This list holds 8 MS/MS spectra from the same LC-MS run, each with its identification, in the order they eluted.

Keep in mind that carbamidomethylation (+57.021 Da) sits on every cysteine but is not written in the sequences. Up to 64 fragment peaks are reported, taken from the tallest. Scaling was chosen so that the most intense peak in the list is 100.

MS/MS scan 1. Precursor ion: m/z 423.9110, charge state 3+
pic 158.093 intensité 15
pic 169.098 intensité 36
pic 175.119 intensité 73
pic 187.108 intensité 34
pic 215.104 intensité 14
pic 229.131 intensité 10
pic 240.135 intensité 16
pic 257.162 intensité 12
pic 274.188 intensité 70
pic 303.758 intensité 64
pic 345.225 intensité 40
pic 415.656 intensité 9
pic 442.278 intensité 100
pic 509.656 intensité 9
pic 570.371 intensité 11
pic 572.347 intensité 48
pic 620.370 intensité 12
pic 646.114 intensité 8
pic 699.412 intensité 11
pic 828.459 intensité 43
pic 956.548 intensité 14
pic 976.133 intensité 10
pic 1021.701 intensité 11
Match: VDVKEEKPAVR (0.99)
Matched intensity: 71% | Protein's organism: Equus caballus
Ions assigned: {"y(1)-17": 158.093, "int. PA": 169.098, "y(1)": 175.119, "a(2)": 187.108, "b(2)": 215.104, "y(2)-17": 257.162, "y(2)": 274.188, "y(3)": 345.225, "y(4)": 442.278, "y(5)": 570.371, "y(6)": 699.412, "b(7)": 828.459, "y(8)": 956.548}

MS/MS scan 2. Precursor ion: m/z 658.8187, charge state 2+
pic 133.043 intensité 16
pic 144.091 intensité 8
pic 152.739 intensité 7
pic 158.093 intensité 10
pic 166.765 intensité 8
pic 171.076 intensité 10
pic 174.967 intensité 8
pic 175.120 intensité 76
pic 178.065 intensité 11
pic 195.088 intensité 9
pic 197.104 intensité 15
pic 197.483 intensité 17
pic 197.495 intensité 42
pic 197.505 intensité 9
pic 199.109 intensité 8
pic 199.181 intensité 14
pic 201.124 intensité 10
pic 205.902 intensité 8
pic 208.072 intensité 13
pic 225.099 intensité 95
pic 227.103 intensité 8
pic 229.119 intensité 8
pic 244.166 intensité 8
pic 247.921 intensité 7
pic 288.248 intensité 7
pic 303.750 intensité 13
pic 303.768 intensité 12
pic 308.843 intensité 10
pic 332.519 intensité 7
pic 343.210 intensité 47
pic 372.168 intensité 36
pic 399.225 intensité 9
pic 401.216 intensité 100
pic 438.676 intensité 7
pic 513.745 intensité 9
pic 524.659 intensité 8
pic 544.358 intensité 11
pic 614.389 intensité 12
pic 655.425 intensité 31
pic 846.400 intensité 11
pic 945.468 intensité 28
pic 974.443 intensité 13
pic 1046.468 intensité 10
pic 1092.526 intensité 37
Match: SHFAASVTDPER (0.90)
Matched intensity: 46% | Protein's organism: Equus caballus
Ions assigned: {"y(1)-17": 158.093, "y(1)": 175.120, "a(2)": 197.104, "int. PE-28": 199.109, "int. VT": 201.124, "b(2)": 225.099, "int. PE": 227.103, "b(3)": 372.168, "y(3)": 401.216, "y(9)": 945.468}

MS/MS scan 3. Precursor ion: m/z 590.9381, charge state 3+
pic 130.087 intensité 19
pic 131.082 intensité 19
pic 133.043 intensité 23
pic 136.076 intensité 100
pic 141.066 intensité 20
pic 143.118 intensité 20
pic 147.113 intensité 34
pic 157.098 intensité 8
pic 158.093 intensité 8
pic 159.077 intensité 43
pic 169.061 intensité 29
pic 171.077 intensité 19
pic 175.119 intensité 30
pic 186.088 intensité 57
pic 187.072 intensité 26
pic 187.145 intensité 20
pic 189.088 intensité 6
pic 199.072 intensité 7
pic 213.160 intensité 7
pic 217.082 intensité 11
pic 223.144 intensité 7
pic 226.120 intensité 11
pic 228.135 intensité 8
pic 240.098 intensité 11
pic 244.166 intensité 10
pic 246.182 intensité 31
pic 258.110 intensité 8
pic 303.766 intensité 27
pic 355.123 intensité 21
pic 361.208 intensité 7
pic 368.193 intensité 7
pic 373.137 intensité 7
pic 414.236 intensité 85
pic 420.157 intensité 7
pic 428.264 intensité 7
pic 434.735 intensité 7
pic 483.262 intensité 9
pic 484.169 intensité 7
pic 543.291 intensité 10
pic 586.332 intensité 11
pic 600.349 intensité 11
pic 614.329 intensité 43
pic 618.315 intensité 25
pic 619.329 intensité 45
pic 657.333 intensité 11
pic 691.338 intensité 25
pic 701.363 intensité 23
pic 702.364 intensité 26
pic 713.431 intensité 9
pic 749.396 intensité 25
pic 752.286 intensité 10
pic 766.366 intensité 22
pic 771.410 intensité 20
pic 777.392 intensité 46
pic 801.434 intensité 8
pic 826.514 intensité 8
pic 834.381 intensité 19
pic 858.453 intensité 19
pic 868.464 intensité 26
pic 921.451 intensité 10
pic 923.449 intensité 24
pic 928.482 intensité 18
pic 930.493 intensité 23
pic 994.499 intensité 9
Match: SALRDAYCSEEQDVK (0.99)
Matched intensity: 38% | Protein's organism: Equus caballus
Ions assigned: {"y(1)-17": 130.087, "a(2)": 131.082, "imm C(cam)": 133.043, "imm Y": 136.076, "b(2)-18": 141.066, "y(1)": 147.113, "b(2)": 159.077, "a(3)": 244.166, "y(2)": 246.182, "y(3)": 361.208, "int. EQD": 373.137, "b(4)": 428.264, "b(5)": 543.291, "a(6)": 586.332, "b(6)": 614.329, "y(5)": 618.315, "a(7)": 749.396, "b(7)": 777.392, "y(7)": 834.381}

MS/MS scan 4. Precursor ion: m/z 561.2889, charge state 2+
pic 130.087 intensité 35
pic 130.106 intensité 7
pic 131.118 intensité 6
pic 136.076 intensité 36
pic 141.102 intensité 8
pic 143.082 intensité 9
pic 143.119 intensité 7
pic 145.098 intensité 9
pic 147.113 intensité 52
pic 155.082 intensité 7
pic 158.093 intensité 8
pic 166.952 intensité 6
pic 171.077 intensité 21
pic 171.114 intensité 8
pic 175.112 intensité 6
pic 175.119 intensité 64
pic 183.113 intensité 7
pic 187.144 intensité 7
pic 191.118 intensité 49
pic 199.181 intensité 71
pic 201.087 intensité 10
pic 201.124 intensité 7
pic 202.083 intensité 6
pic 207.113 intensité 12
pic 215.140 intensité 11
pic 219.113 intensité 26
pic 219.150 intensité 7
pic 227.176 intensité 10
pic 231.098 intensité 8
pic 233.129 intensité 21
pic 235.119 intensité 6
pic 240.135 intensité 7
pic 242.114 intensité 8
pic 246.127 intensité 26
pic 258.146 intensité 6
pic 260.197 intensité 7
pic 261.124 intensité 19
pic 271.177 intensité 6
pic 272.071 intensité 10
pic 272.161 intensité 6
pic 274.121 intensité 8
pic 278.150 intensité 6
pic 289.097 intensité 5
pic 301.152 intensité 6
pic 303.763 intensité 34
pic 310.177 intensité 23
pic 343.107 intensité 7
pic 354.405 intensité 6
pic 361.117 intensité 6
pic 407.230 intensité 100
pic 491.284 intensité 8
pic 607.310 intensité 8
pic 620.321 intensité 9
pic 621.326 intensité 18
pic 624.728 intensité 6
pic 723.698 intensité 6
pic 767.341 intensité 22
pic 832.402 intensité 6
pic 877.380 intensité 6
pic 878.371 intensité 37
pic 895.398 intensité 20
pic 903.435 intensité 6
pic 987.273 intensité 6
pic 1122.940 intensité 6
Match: LLQCAEPYK (0.99)
Matched intensity: 48% | Protein's organism: Equus caballus
Ions assigned: {"y(1)-17": 130.087, "imm Y": 136.076, "y(1)": 147.113, "a(2)": 199.181, "int. AE": 201.087, "b(2)": 227.176, "int. PY-28": 233.129, "int. PY": 261.124, "int. QC": 289.097, "y(2)": 310.177, "int. CAE-18": 343.107, "int. CAE": 361.117, "y(3)": 407.230, "y(5)": 607.310, "y(6)": 767.341, "y(7)-17": 878.371, "y(7)": 895.398}

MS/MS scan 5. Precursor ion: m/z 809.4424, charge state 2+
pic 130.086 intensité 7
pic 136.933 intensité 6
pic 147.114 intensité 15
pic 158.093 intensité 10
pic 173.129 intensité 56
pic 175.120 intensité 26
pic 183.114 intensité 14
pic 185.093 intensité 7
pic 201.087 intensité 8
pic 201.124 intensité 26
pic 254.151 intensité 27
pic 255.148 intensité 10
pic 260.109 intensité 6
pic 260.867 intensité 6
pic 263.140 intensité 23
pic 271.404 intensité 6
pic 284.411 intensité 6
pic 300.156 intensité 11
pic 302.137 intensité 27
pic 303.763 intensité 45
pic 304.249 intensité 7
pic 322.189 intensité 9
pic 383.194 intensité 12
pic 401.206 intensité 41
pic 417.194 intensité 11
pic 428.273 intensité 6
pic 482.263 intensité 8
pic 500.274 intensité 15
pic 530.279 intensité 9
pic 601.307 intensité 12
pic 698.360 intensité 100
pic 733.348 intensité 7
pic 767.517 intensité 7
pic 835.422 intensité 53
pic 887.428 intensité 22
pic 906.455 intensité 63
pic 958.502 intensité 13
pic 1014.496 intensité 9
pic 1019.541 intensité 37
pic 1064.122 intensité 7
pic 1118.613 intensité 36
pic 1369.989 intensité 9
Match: VTAEVVLAHPGGGSAPR (0.99)
Matched intensity: 72% | Protein's organism: Equus caballus
Ions assigned: {"y(1)-17": 158.093, "a(2)": 173.129, "y(1)": 175.120, "b(2)-18": 183.114, "int. AE": 201.087, "b(2)": 201.124, "b(3)-18": 254.151, "y(2)-17": 255.148, "int. AEV": 300.156, "int. TAE": 302.137, "int. LAH": 322.189, "b(4)-18": 383.194, "b(4)": 401.206, "b(5)-18": 482.263, "b(5)": 500.274, "y(7)": 601.307, "y(8)": 698.360, "y(9)": 835.422, "y(10)": 906.455, "y(11)": 1019.541, "y(12)": 1118.613}

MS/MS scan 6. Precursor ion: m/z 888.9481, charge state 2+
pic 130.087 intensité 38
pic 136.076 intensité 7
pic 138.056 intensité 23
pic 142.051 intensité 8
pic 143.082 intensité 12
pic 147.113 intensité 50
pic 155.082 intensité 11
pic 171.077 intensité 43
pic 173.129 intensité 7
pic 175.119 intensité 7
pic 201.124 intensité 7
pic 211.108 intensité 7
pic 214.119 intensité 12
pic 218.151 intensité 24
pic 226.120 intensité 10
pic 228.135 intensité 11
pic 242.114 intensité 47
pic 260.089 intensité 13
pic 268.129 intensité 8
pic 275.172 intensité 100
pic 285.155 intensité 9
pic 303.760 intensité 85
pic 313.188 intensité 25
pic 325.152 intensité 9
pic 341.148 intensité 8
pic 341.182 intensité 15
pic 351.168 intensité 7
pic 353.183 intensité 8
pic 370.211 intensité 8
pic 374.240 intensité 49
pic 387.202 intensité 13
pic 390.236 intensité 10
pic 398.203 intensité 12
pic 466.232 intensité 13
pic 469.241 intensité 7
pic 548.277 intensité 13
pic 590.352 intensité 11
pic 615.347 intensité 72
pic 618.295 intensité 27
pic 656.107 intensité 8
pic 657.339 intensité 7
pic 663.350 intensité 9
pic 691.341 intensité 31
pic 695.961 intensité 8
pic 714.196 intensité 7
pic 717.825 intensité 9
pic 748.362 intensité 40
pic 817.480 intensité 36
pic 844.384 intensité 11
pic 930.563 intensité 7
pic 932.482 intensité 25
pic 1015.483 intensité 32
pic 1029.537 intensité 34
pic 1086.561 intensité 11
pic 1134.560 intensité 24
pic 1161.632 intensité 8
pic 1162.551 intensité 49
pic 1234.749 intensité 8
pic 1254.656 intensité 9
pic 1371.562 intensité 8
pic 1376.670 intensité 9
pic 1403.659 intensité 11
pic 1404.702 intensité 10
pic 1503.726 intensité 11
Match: GDSIDQCALVQSIKDK (0.90)
Matched intensity: 14% | Protein's organism: Equus caballus
Ions assigned: {"y(1)-17": 130.087, "y(1)": 147.113, "b(3)": 260.089, "y(3)": 390.236, "y(5)": 590.352, "y(7)": 817.480, "y(8)": 930.563, "y(10)": 1161.632}

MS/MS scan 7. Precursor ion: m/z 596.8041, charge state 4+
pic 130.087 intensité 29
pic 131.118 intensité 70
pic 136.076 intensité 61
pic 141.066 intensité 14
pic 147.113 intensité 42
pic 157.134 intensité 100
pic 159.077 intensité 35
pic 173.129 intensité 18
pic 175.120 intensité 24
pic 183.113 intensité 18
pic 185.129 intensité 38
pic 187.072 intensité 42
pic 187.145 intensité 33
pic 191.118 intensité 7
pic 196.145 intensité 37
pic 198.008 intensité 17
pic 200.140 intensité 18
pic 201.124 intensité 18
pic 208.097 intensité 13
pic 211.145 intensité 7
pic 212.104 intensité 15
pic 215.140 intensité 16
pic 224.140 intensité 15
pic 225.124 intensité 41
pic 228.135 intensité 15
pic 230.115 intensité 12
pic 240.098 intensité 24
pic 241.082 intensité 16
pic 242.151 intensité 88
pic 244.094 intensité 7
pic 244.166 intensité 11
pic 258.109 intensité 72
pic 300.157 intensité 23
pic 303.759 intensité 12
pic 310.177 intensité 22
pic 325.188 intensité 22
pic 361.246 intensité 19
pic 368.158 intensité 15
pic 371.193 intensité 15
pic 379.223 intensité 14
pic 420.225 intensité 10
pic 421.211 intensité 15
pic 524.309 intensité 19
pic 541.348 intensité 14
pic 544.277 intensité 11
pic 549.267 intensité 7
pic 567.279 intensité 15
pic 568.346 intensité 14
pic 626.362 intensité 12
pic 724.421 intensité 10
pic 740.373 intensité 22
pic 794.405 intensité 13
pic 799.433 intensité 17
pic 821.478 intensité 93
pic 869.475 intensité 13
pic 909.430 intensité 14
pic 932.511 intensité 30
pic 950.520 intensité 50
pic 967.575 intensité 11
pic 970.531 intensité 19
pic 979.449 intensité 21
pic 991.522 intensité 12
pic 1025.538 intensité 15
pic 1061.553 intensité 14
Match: LADALQELRAQHEDQVEQYK (0.90)
Matched intensity: 30% | Protein's organism: Equus caballus
Ions assigned: {"y(1)-17": 130.087, "imm Y": 136.076, "y(1)": 147.113, "a(2)": 157.134, "b(2)": 185.129, "int. ADA": 258.109, "b(3)": 300.157, "y(2)": 310.177, "b(4)": 371.193, "y(3)-18": 420.225, "y(3)-17": 421.211, "y(4)-18": 549.267, "y(4)": 567.279, "y(6)": 794.405, "y(7)": 909.430}

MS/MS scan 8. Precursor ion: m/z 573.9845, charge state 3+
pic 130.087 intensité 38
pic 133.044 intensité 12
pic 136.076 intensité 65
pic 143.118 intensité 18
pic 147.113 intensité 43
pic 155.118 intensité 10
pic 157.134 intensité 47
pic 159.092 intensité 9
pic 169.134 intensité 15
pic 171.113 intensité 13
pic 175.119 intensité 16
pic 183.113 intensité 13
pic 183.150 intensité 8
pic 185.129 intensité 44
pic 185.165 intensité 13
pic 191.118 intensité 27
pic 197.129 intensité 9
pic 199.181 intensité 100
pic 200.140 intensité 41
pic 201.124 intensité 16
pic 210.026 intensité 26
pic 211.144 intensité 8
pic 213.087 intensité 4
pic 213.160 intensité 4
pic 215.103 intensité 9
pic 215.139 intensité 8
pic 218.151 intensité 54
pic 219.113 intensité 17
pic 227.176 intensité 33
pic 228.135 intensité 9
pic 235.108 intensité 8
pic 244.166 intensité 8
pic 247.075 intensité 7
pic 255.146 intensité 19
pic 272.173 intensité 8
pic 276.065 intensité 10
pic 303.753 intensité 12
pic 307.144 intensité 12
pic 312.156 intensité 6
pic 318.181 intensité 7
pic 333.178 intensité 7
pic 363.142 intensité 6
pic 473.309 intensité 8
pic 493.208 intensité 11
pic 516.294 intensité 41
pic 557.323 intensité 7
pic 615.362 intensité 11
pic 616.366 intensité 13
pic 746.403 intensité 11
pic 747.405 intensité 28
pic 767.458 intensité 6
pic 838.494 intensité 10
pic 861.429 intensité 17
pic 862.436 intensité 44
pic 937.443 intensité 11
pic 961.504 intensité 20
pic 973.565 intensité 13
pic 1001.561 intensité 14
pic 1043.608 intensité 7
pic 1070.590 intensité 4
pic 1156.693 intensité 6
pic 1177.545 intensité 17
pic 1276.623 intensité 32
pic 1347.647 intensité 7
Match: LIVGLMRPLAYCDAK (0.90)
Matched intensity: 37% | Protein's organism: Equus caballus
Ions assigned: {"y(1)-17": 130.087, "imm C(cam)": 133.044, "imm Y": 136.076, "y(1)": 147.113, "a(2)": 199.181, "y(2)-18": 200.140, "y(2)-17": 201.124, "y(2)": 218.151, "b(2)": 227.176, "y(3)": 333.178, "y(4)": 493.208, "y(8)": 937.443}

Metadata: Material from Equus caballus was analysed. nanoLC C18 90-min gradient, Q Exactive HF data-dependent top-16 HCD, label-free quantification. Sample conditions: material: dental pulp of cheek tooth; extract: guanidine hydrochloride extract. Proteolysis: trypsin. Instrument | Q Exactive HF.